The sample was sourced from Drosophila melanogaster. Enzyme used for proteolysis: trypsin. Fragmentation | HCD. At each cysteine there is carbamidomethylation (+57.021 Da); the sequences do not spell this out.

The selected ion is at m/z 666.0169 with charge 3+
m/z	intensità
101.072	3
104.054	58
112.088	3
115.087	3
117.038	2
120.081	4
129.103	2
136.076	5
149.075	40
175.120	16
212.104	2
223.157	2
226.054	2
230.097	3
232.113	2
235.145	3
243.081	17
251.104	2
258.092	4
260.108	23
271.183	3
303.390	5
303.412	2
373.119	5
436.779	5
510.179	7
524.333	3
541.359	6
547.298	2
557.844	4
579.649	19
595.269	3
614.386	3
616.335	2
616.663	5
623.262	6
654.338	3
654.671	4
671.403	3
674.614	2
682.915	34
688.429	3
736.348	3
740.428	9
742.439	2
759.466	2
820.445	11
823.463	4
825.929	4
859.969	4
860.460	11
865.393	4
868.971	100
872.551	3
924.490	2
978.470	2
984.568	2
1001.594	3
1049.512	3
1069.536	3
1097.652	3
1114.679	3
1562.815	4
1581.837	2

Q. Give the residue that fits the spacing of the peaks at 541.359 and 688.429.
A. Gap 147.070: phenylalanine (F), residue mass 147.068.

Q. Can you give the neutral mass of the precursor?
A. 1995.029 Da, which is the difference m/z − 1.00728 multiplied by 3.

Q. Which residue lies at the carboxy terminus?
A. Arginine (R)

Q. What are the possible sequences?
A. MQPCDHIIEIAFPLRR - 99%

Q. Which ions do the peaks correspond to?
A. y1 = 175.12, y4 = 541.36, y4^2 = 271.18, y5 = 688.43, y6 = 759.47, y7 = 872.55, y7^2 = 436.78, y8 = 1001.59, y9 = 1114.68, y9^2 = 557.84, y10^2 = 614.39, y11^2 = 682.92, y12^2 = 740.43, y13^2 = 820.45, y13^3 = 547.30, y14^2 = 868.97, y14^3 = 579.65, b2 = 260.11, y4-NH3 = 524.33, y5-NH3 = 671.40, y6-NH3 = 742.44, y8-NH3 = 984.57, y9-NH3 = 1097.65, y14-H2O^2 = 859.97, y14-NH3^2 = 860.46, y15-NH3^2 = 924.49, b2-NH3 = 243.08, a2 = 232.11, int. PC-CO = 230.10, int. PC = 258.09, int. PCD = 373.12, int. PCDH = 510.18, int. PCDHI = 623.26, int. PCDHII = 736.35, imm(Q) = 101.07, imm(M) = 104.05, imm(R-NH3) = 112.09, imm(F) = 120.08